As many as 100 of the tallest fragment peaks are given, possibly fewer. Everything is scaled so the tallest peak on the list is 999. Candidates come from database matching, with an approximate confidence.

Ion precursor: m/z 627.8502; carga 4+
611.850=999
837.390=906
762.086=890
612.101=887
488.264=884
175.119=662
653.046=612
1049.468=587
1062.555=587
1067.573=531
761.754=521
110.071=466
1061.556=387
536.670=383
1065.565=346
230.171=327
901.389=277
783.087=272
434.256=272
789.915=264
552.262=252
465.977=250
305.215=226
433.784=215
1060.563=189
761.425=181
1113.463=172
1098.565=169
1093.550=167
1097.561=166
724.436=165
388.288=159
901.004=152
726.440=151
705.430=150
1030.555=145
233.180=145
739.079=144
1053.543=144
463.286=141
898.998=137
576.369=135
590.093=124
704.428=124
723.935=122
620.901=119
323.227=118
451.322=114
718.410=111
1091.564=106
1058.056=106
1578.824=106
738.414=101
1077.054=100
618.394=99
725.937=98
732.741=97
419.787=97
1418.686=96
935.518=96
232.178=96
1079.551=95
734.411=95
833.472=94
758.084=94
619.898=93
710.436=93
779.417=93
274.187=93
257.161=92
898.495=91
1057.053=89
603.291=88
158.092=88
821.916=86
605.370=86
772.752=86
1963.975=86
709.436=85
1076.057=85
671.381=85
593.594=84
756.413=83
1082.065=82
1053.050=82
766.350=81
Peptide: (+304.21)-EK(+304.21)PK(+304.21)PDAYDM(+15.99)MVR (uncertain, 55%) or (+304.21)-EK(+304.21)PK(+304.21)PDAYDMM(+15.99)VR (uncertain, 40%)
Positional isomers that this scan does not fully resolve.
Source protein: Nucleolar protein 14 (NOP14, P78316)
Organism: Homo sapiens
What each peak is for the first candidate: [(158.092, "y1-NH3"), (175.119, "y1"), (257.161, "y2-NH3"), (274.187, "y2"), (305.215, "whole tag"), (433.784, "b2(2+)"), (434.256, "b1"), (465.977, "b4(3+)"), (488.264, "y4-CH4SO"), (536.670, "b6(3+)"), (552.262, "y4"), (603.291, "y5-CH4SO"), (611.850, "precursor-CH4SO(4+)"), (612.101, "precursor-CH4SO(4+) isotope"), (653.046, "b9(3+)"), (766.350, "y6-CH4SO"), (789.915, "y11-CH4SO(2+)"), (821.916, "y11(2+)"), (837.390, "y7-CH4SO"), (901.389, "y7"), (1049.468, "y9-CH4SO"), (1113.463, "y9"), (1578.824, "y11-CH4SO")]

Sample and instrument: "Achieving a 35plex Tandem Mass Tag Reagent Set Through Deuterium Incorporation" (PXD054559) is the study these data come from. Sample origin: Homo sapiens. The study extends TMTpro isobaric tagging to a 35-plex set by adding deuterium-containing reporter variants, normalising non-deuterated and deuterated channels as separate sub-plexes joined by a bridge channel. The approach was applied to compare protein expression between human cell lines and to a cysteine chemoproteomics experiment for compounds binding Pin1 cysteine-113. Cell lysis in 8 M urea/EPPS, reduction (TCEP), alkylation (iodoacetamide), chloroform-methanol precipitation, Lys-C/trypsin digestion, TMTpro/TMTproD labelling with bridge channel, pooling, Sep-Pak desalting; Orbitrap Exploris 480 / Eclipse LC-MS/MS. Sample conditions: material: cells. The proteins underwent trypsin digestion. Peptides were fragmented with HCD.